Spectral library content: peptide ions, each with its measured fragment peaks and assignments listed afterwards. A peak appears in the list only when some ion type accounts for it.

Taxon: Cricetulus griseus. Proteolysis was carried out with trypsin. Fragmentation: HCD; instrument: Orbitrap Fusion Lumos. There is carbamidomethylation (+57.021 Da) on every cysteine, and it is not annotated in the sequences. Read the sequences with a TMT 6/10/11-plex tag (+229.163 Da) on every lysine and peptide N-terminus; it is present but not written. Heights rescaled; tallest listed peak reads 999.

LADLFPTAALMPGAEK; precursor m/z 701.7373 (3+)
	120.081 : 98 [immonium F]
	155.082 : 55 [internal-PG]
	171.113 : 38 [internal-PT-CO]
	181.097 : 227 [internal-PT-H2O]
	199.108 : 52 [internal-PT]
	226.119 : 44 [internal-PGA]
	230.171 : 174 [whole tag]
	252.135 : 130 [internal-PTA-H2O]
	270.145 : 67 [internal-PTA]
	341.183 : 53 [internal-PTAA]
	365.720 : 116 [y(5)++]
	376.277 : 177 [y(1)]
	505.320 : 91 [y(2)]
	529.320 : 226 [b(3)]
	576.357 : 92 [y(3)]
	633.378 : 255 [y(4)]
	642.403 : 394 [b(4)]
	730.431 : 677 [y(5)]
	761.477 : 88 [a(5)]
	789.472 : 999 [b(5)]
	861.472 : 78 [y(6)]
	969.562 : 55 [b(7)-H2O]
	987.573 : 38 [b(7)]
	1058.610 : 61 [b(8)]
	1129.647 : 119 [b(9)]
Probability correct: 0.99

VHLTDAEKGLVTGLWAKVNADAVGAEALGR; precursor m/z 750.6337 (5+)
	159.092 : 281 [immonium W]
	230.171 : 327 [whole tag]
	232.141 : 82 [y(2)]
	329.240 : 154 [b(1)]
	340.720 : 89 [b(4)++]
	398.233 : 147 [b(5)++]
	416.263 : 267 [y(4)]
	429.303 : 83 [internal-AK]
	451.604 : 125 [b(8)+++]
	466.299 : 264 [b(2)]
	470.611 : 546 [b(9)+++]
	508.307 : 129 [b(10)+++]
	545.306 : 187 [y(5)]
	579.384 : 89 [b(3)]
	615.382 : 110 [internal-WAK]
	616.343 : 141 [y(6)]
	673.365 : 999 [y(7)]
	705.413 : 155 [b(9)++]
	761.956 : 281 [b(10)++]
	772.433 : 195 [y(8)]
	795.459 : 125 [b(5)]
	800.457 : 103 [y(14)++]
	800.959 : 113 [y(14)++ isotope]
	811.491 : 188 [b(11)++]
	835.976 : 192 [y(15)++]
	843.471 : 242 [y(9)]
	890.525 : 333 [b(13)++]
	929.015 : 197 [y(16)++]
	947.067 : 239 [b(14)++]
	969.565 : 269 [b(21)+++]
	1143.578 : 95 [y(12)]
Probability correct: 0.99